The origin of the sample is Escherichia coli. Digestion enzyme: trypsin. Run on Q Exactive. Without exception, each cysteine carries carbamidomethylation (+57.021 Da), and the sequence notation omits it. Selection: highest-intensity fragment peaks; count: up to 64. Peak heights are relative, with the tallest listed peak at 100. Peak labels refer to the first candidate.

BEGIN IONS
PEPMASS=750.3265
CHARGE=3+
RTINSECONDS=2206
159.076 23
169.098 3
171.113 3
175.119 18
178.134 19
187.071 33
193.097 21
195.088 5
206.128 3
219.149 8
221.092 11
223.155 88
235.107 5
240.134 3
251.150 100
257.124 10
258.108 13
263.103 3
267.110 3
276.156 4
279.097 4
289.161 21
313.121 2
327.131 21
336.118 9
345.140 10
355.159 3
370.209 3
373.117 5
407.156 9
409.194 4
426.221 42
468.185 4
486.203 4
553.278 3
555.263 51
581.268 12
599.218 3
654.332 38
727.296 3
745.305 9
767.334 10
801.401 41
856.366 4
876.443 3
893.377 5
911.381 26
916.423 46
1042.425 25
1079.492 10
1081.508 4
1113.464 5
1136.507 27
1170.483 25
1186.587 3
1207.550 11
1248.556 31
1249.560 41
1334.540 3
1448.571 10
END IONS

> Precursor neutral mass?
(m/z − 1.00728) × 3 = 2247.958 Da.

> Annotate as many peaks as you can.
y(4) at 555.263, y(7) at 916.423, y(3) at 426.221, y(6) at 801.401, y(5) at 654.332, b(2) at 187.071, y(9) at 1136.507, b(10) at 911.381, b(11) at 1042.425, b(13) at 1170.483, a(2) at 159.076, y(2) at 289.161, b(4)-H2O at 327.131, internal-GY-CO at 193.097, y(1) at 175.119, b(3) at 258.108, b(6) at 581.268, y(10) at 1207.550, internal-GY at 221.092, y(8) at 1079.492, b(8) at 767.334, b(15) at 1448.571, b(4) at 345.140, internal-GYD at 336.118, internal-AGYD at 407.156, b(10)-H2O at 893.377, b(12) at 1113.464, internal-HG at 195.088, internal-DF-CO at 235.107, internal-YD at 279.097, y(3)-NH3 at 409.194, internal-DF at 263.103, internal-EH at 267.110

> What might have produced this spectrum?
  DAASVHGESGMAGYDFVEHNR, probability 99%

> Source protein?
Non-specific ribonucleoside hydrolase RihC (rihC, Q8XA41), residues 76 to 96.